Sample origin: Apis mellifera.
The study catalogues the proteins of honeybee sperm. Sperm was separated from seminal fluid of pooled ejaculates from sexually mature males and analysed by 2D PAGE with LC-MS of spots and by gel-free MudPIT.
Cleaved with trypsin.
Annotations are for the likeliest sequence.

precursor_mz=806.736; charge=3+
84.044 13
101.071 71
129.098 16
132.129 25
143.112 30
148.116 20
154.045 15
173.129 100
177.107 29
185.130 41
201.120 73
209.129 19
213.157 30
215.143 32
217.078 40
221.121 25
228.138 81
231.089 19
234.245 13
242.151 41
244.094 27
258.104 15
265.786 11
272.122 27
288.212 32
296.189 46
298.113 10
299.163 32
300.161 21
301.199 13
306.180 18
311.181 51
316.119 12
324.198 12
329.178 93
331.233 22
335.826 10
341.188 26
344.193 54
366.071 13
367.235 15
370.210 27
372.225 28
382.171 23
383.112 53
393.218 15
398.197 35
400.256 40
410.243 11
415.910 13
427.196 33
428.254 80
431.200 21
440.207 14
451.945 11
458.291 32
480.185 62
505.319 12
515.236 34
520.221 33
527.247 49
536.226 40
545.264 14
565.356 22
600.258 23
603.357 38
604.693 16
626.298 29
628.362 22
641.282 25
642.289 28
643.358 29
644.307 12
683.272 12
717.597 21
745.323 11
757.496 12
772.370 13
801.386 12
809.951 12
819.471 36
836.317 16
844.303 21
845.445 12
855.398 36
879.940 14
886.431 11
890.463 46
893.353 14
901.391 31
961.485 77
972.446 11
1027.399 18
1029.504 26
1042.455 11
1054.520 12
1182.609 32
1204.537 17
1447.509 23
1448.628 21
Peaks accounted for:
m/z 84.044: immonium E-H2O
m/z 101.071: immonium Q
m/z 129.098: y1-H2O
m/z 173.129: a2
m/z 201.120: b2
m/z 242.151: AAV internal
m/z 258.104: DAA internal
m/z 272.122: AAE internal
m/z 311.181: b3-H2O
m/z 329.178: b3
m/z 344.193: y3-H2O
m/z 370.210: AAVQ internal
m/z 400.256: a4
m/z 410.243: b4-H2O
m/z 428.254: b4
m/z 603.357: y6
m/z 628.362: b6
m/z 772.370: y15-NH3^2+
m/z 801.386: y8-H2O
m/z 890.463: y9
m/z 961.485: y10
m/z 1204.537: y12
Interpretation: SIQVISETLNEQDAAESAAVQSK (confidence 90%)
Explained intensity: 34%; Backbone bonds with an ion: 8 of 22; Protein's organism: Apis mellifera; Observed mass: 2417.186 Da; Residues the ladder does not order: S1-I2, I5-S6, E7-E11, Q12-D13, A15-S17, A18-K23